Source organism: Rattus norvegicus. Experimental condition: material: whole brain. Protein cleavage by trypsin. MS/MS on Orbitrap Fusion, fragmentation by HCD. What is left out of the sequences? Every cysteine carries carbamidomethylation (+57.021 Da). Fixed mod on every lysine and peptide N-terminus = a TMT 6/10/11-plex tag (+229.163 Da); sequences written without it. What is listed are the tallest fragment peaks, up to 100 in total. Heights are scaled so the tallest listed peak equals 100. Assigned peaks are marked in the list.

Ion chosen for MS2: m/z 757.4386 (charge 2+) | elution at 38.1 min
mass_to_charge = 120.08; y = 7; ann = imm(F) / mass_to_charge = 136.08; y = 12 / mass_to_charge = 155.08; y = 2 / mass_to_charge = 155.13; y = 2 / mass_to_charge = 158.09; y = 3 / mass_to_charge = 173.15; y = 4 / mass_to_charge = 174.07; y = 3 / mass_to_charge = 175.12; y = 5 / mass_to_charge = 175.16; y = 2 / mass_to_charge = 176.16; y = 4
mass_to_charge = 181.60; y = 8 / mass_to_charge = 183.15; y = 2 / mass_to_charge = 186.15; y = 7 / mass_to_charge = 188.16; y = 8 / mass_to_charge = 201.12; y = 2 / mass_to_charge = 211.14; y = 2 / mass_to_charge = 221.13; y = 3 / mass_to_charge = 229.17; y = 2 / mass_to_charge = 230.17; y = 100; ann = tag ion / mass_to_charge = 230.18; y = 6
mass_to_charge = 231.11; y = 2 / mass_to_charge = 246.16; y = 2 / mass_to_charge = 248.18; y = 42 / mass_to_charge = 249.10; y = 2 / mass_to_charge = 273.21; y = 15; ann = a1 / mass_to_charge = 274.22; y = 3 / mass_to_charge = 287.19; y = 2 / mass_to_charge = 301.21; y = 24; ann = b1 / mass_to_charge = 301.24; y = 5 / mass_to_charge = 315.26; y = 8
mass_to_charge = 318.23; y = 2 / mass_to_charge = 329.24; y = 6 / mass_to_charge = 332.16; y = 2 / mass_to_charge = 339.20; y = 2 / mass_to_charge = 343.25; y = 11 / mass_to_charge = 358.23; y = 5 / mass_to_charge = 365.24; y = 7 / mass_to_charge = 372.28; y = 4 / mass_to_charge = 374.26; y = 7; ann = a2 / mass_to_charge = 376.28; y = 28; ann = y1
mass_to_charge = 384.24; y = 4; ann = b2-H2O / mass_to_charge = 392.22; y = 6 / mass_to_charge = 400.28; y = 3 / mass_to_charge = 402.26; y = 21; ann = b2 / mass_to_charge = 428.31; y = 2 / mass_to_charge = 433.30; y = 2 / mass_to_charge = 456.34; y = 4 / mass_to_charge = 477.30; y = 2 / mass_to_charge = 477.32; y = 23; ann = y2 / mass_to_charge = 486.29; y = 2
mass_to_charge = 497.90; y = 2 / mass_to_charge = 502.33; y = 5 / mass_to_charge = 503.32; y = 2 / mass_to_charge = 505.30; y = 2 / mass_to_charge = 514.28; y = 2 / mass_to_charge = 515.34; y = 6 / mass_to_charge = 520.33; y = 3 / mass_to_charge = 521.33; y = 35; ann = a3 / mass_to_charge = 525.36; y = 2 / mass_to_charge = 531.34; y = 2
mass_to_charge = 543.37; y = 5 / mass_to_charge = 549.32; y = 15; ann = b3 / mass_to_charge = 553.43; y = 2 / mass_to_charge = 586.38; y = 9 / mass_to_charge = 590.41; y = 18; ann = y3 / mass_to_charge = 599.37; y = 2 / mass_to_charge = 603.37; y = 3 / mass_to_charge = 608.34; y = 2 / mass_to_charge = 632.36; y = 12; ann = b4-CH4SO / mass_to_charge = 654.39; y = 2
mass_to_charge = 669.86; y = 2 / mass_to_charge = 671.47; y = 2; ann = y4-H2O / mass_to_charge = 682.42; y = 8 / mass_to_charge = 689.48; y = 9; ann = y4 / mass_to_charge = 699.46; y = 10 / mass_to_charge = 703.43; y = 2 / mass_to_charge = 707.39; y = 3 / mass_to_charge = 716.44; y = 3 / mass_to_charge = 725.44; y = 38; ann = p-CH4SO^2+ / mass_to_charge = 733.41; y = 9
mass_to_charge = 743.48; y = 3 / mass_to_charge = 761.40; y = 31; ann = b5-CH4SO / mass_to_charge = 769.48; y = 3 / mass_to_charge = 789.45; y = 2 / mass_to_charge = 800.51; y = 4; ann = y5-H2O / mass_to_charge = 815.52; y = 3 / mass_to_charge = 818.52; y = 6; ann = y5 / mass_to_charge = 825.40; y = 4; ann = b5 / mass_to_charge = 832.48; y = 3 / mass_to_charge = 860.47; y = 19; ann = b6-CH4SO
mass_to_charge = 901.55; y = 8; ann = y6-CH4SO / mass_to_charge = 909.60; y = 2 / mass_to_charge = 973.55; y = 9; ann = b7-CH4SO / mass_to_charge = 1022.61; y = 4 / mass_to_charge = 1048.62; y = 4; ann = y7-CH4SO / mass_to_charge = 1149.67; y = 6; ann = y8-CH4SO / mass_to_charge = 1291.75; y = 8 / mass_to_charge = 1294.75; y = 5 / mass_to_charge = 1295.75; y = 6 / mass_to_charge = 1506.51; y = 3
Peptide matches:
1. ATFM(+15.99)EVLTK [almost certain]
Calculated mass: 1512.8627 Da
Precursor mass error: -0.1 ppm
Share of listed intensity explained: 57%
From protein: Neurofibromin (Nf1, P97526)
Protein's organism: Rattus norvegicus
Neutral mass: 1512.863 Da
Order not shown by the fragments: none